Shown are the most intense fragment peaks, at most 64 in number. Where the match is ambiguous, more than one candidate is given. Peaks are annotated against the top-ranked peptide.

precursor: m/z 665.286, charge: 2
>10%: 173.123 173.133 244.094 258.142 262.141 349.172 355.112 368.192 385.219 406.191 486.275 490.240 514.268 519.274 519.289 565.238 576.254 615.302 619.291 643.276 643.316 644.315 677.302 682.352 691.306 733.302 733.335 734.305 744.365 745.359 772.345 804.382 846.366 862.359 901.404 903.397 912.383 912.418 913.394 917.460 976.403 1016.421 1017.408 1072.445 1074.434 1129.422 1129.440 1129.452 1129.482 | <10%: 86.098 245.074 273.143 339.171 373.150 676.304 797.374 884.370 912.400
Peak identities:
- Imm-L/I, 86.098
- b3, 258.142
- y2, 262.141
- y3, 349.172
- y4, 406.191
- y5, 519.274
- y10 2+, 565.238
- y6, 682.352
- y7, 797.374
- y8, 912.400
- y9, 1072.445
- y10, 1129.452
Candidate: SIGC(+57.02)DDYLGSDK - very strong
Modifications: carbamidomethylation on C4 | Molecular formula: C54H84N14O23S | Cleavages seen: 9 of 11 | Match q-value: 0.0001 | Protein match: Thrombospondin type-1 domain-containing protein 4 (THSD4, Q6ZMP0) | Organism: Homo sapiens | Order not shown by the fragments: S1-I2, D11-K12

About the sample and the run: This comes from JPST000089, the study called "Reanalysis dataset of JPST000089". In terms of species, the sample is from Homo sapiens. Recorded for this sample: strain: TIG-120; material: dermal fibroblast cells. The digesting enzyme was trypsin. Which instrument? TripleTOF 5600.